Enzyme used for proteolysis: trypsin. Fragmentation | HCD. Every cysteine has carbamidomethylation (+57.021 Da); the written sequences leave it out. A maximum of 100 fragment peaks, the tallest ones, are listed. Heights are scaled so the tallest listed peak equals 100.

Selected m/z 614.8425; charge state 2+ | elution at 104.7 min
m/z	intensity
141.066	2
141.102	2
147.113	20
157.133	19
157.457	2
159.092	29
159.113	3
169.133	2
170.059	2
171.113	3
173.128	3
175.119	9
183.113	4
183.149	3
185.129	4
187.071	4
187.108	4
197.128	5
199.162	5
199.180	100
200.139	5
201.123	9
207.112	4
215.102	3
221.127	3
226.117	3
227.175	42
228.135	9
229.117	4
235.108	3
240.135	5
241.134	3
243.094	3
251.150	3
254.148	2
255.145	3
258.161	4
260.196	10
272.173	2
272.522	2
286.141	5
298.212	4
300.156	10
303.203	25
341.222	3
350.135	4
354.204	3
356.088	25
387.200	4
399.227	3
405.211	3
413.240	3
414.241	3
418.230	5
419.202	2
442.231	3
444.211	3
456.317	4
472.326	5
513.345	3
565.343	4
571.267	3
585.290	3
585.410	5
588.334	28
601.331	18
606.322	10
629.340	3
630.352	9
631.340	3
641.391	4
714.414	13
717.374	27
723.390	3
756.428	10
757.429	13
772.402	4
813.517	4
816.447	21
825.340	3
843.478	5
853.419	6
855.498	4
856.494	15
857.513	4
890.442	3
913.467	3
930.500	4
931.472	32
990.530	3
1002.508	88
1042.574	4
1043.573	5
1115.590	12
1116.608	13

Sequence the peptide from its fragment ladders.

The 2+ precursor ion, m/z 614.8425, has neutral mass 1227.670 Da.

Start at 19.018 (water plus a proton) and follow the y series from the C-terminus:
y1 147.113: +128.095 = K
y ion 303.203: +156.090 = a gap that fits R, or G + V (order open)
y ion 418.230: +115.027 = D
y ion 588.334: +170.104 = a gap that fits A + V, or G + L/I (order open)
y ion 717.374: +129.040 = E
y ion 816.447: +99.073 = V
y ion 931.472: +115.025 = D
y ion 1002.508: +71.036 = A
y ion 1115.590: +113.082 = L/I
Beyond the last y ion, up to the whole peptide (MH+): 113.09 = L/I

b series, N-terminal residue first, counted from a proton (1.007):
b2 227.175: +226.168 = a mass that would fit L/I + L/I
b3 298.212: +71.037 = A
b4 413.240: +115.028 = D

Combined: LLADVE(170.104 Da)D(156.090 Da)K. These steps give only the mass of each gap. Mass does not tell L from I, so L stands for either.

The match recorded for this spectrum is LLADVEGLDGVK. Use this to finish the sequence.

GL accounts for the 170.104 gap (calc. 170.106).
GV accounts for the 156.090 gap (calc. 156.090).
The peptide's calculated mass is 1227.671 Da.

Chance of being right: 99%
Marked peaks:
| m/z | ion |
|---|---|
| 147.11 | y1 |
| 157.13 | int LA-CO |
| 171.11 | int GL |
| 185.13 | int LA |
| 187.07 | int AD |
| 187.11 | int DV-CO |
| 199.18 | a2 |
| 201.12 | int VE-CO |
| 215.10 | int DV |
| 227.18 | b2 |
| 229.12 | int VE |
| 286.14 | int ADV |
| 298.21 | b3 |
| 300.16 | int LAD |
| 303.20 | y3 |
| 413.24 | b4 |
| 418.23 | y4 |
| 588.33 | y6 |
| 717.37 | y7 |
| 816.45 | y8 |
| 913.47 | y9-H2O |
| 931.47 | y9 |
| 1002.51 | y10 |
| 1115.59 | y11 |